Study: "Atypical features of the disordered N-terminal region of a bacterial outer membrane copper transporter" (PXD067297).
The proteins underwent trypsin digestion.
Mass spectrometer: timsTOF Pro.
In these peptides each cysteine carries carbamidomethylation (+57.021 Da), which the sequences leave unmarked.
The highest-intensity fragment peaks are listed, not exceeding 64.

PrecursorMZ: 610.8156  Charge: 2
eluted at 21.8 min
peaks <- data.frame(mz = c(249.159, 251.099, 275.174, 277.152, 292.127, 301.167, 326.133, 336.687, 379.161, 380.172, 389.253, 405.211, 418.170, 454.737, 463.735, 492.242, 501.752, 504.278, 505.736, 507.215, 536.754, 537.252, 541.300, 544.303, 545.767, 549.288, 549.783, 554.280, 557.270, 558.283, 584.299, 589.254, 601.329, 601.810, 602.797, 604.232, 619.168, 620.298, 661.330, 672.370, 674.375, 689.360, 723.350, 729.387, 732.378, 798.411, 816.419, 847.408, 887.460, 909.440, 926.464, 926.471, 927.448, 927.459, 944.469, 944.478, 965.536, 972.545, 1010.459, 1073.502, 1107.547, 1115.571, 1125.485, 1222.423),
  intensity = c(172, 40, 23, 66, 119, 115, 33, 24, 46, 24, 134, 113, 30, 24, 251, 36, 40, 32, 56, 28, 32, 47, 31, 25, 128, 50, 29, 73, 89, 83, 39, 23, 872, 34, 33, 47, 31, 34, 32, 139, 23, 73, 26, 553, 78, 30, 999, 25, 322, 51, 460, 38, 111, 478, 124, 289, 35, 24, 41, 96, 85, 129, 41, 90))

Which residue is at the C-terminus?
Arginine, symbol R.

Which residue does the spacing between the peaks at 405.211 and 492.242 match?
Difference 87.031, in line with serine (S) (residue mass 87.032).

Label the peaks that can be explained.
249.159 = a2, 277.152 = b2, 292.127 = internal-YQ, 301.167 = y5(2+), 336.687 = y6(2+), 379.161 = internal-YQS, 389.253 = y3, 405.211 = b3, 463.735 = y9-18(2+), 492.242 = b4, 504.278 = y4, 545.767 = y10-17(2+), 554.280 = y10(2+), 584.299 = y5-17, 601.329 = y5, 601.810 = prec-18(2+), 620.298 = b6, 672.370 = y6, 729.387 = y7, 798.411 = y8-18, 816.419 = y8, 926.471 = y9-18, 927.448 = y9-17, 944.478 = y9, 1107.547 = y10

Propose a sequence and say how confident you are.
  IYQSGAPDTLR [0.99]

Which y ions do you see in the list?
y3, y4, y5, y6, y7, y8, y9 and y10.